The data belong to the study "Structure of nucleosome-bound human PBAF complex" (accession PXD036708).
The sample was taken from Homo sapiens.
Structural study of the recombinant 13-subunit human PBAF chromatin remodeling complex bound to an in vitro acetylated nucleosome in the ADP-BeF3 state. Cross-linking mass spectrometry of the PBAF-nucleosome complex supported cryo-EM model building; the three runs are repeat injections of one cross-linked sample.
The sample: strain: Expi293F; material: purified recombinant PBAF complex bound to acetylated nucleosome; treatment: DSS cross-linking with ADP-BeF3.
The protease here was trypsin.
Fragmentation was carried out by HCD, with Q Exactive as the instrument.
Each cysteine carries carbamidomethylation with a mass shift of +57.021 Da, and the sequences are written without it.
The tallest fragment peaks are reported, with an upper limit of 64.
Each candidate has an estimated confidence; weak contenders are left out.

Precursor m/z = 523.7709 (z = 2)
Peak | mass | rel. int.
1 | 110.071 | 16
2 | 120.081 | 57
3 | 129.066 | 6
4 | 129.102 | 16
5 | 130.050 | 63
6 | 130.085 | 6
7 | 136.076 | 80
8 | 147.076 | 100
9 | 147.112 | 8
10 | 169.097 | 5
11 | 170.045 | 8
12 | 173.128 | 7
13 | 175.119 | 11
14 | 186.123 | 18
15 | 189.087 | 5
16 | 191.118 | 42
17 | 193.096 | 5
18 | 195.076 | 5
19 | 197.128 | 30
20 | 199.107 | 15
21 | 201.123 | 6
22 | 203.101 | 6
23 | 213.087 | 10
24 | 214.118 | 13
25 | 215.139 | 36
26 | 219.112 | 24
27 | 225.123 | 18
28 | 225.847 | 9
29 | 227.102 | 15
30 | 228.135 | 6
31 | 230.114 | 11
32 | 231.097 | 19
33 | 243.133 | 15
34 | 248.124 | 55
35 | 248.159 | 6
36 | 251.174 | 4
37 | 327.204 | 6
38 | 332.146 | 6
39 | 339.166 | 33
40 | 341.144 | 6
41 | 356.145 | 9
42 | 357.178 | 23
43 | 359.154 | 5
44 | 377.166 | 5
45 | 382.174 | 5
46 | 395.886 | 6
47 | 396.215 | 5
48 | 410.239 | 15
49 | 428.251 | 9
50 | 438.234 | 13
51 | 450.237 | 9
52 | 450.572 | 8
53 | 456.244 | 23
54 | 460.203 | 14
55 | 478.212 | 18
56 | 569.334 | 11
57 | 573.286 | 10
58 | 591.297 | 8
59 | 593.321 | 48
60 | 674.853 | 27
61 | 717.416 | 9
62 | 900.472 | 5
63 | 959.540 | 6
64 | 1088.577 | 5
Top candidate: ELNVITETQ (99%)
PTMs: none
Calculated mass: 1045.5292 Da
Error: -1.8 ppm
Explained intensity: 50%
Species: Homo sapiens
Observed mass: 1045.527 Da
Order not fixed by the main ion series: E1-L2
Assignments:
ion	m/z
y1-H2O	129.066
y1-NH3	130.050
y1	147.076
int NV-CO	186.123
int NV	214.118
a2	215.139
b2-H2O	225.123
int LN	228.135
y2-H2O	230.114
y2-NH3	231.097
b2	243.133
y2	248.124
int LNV	327.204
int TET	332.146
b3-H2O	339.166
b3	357.178
y3-H2O	359.154
y3	377.166
a4	428.251
b4-H2O	438.234
b4	456.244
y4-H2O	460.203
y4	478.212
b5	569.334
y5-H2O	573.286
y5	591.297
b8	900.472